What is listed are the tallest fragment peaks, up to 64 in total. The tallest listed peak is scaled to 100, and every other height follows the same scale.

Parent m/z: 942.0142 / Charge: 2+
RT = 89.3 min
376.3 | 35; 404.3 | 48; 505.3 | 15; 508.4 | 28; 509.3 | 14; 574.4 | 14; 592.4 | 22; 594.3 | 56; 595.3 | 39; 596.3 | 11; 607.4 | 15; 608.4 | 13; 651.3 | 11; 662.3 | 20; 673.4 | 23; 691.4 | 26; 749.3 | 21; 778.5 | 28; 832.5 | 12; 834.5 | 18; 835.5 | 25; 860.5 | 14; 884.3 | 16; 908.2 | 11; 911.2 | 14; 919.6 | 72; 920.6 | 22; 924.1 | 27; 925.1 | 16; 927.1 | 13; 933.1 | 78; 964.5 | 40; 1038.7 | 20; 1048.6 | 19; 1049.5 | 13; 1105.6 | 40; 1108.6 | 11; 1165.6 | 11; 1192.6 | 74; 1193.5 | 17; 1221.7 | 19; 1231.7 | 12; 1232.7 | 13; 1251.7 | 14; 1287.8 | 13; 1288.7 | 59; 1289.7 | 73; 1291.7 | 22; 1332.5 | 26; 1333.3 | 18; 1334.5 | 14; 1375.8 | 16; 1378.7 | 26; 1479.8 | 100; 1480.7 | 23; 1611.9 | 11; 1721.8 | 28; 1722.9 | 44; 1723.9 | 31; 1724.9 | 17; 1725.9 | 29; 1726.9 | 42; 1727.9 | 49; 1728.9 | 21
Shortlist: {"(+304.21)-VTSVSGESGLYNLPR": "very high, 99%"}
Mods: a TMTpro tag on the N-terminus
Elemental formula: C76[13C]7H136N20[15N]2O27
Precursor mass error: +0.9 ppm
Explained intensity: 48%
Bond coverage: 11 of 14
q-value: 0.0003
Observed mass: 1882.014 Da
Residues whose order the peaks leave open: Y11-L13, P14-R15
Fragment matches:
1479.8 → y14
933.1 → precursor-H2O^2
1192.6 → y11
919.6 → y8
404.3 → b1
1105.6 → y10
964.5 → b7
376.3 → a1
778.5 → b5
691.4 → b4
1378.7 → y13
835.5 → b6
673.4 → b4-H2O
1291.7 → y12
920.6 → y8 isotope
592.4 → b3
662.3 → y5
1048.6 → y9
1221.7 → b10
1193.5 → y11 isotope
505.3 → b2
574.4 → b3-H2O
1049.5 → y9 isotope
832.5 → y7
1611.9 → b13
1108.6 → b9

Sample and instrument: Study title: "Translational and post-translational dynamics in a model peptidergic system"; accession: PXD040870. The origin of the sample is Rattus norvegicus. The digest was prepared with trypsin. The instrument was Orbitrap Fusion Lumos, and the fragmentation method was CID. The fragment scans are low resolution (about ±0.5 m/z).